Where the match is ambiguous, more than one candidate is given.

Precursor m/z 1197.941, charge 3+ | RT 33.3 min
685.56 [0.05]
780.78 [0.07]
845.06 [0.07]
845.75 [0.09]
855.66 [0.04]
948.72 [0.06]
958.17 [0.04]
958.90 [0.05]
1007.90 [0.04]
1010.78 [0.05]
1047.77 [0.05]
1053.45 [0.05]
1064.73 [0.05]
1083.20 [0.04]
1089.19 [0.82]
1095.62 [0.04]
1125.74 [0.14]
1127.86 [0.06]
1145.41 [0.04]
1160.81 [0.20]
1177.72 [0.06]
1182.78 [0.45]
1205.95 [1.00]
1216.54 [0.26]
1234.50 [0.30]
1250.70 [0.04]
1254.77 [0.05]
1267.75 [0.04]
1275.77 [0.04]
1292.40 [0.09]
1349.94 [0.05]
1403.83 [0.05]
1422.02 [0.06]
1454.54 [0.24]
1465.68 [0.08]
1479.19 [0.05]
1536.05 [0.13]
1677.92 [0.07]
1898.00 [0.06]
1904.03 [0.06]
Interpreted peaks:
685.56	b(7)
780.78	y(14)²⁺
845.06	y(15)²⁺
948.72	y(9)
958.17	y(17)²⁺
1007.90	y(18)²⁺
1010.78	b(10)
1047.77	y(10)
1089.19	y(30)³⁺
1125.74	b(11)
1160.81	y(11)
1182.78	b(12)
1205.95	y(21)²⁺
1216.54	b(22)²⁺
1234.50	y(22)²⁺
1275.77	y(12)
1403.83	y(13)
1454.54	y(26)²⁺
1465.68	b(14)
1479.19	b(28)²⁺
1536.05	b(29)²⁺
1677.92	b(16)
1898.00	y(17)-NH3
1904.03	b(18)
Best match: VLDGSGRPIDDGPE(cam)IVPEERQDIVGAAINPYSR
Assignment confidence: 40%
Runners-up: VLDGSGRPIDD(cam)GPEIVPEERQDIVGAAINPYSR (prob. 20%); VLDGSGRPID(cam)DGPEIVPEERQDIVGAAINPYSR (prob. 10%)

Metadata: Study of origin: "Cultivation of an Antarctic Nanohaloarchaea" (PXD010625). The sample: run type: fraction series; organism: Candidatus Nanohaloarchaeum antarcticus with Halorubrum lacusprofundi (enrichment co-culture); material: cells (whole cell protein extract); extract: SDS-PAGE gel slice, in-gel trypsin digest; fraction: gel slice 52-95 kDa. The protease used was trypsin. Source instrument: Orbitrap Fusion Lumos. MS2 resolution: low (0.5 m/z tolerance).